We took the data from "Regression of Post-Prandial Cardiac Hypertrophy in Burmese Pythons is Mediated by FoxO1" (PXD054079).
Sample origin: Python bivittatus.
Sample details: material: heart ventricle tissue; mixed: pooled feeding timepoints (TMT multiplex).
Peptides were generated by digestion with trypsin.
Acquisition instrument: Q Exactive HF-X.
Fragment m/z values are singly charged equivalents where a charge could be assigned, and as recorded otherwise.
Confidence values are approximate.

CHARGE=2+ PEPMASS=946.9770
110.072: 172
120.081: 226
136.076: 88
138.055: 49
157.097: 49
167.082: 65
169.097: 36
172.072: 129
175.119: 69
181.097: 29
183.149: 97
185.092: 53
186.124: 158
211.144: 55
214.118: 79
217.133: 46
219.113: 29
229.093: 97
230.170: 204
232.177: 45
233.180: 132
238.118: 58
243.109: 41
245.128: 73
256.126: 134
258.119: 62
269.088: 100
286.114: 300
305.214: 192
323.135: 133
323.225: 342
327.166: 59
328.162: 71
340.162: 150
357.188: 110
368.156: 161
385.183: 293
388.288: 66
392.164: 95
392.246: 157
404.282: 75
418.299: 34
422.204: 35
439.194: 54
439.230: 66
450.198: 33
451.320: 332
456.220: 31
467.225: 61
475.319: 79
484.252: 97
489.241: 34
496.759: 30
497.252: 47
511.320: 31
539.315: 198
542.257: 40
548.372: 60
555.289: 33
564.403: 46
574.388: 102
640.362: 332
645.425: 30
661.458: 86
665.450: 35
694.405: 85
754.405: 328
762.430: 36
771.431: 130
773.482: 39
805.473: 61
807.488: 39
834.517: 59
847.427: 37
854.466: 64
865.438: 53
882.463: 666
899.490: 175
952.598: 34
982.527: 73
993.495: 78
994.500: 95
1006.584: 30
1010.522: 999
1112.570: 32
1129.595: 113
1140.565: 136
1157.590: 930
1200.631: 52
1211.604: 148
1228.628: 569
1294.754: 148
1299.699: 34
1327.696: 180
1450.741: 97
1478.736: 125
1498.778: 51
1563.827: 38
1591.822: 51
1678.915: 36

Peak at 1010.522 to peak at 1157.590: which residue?
The gap amounts to 147.068; the matching residue is phenylalanine (F) at residue mass 147.068.

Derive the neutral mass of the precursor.
A neutral mass of 1891.939 Da follows from (m/z − 1.00728) × 2.

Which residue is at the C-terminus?
Tyrosine (Y).

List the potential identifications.
1. (+304.21)-SFTNQQFAVGNNVY	confident

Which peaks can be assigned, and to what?
b1 = 392.25, b2 = 539.32, b3 = 640.36, b4 = 754.41, b5 = 882.46, b6 = 1010.52, b7 = 1157.59, b8 = 1228.63, b9 = 1327.70, b5-NH3 = 865.44, b6-NH3 = 993.50, b7-NH3 = 1140.57, b8-NH3 = 1211.60, a2 = 511.32, a5 = 854.47, a6 = 982.53, a7 = 1129.60, a8 = 1200.63, a9 = 1299.70, int. VG = 157.10, int. GN = 172.07, int. NV-CO = 186.12, int. NV = 214.12, int. FA = 219.11, int. NN = 229.09, int. NQ = 243.11, int. GNN = 286.11, int. NNV = 328.16, int. VGNN = 385.18, immonium F = 120.08, immonium Y = 136.08, whole tag = 305.21, b6-NH3 isotope = 994.50

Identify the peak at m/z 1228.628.
The identity of the m/z 1228.628 peak is b8: the first 8 residues (SFTNQQFA), charge 1+.

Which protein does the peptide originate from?
Phosphoglucomutase-like protein 5 (PGM5, A0A9F2WHC1), residues 458 to 471.

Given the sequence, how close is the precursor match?
Referenced to the computed m/z of 946.9767, the error is +0.3 ppm.

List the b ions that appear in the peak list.
b1, b2, b3, b4, b5, b6, b7, b8 and b9.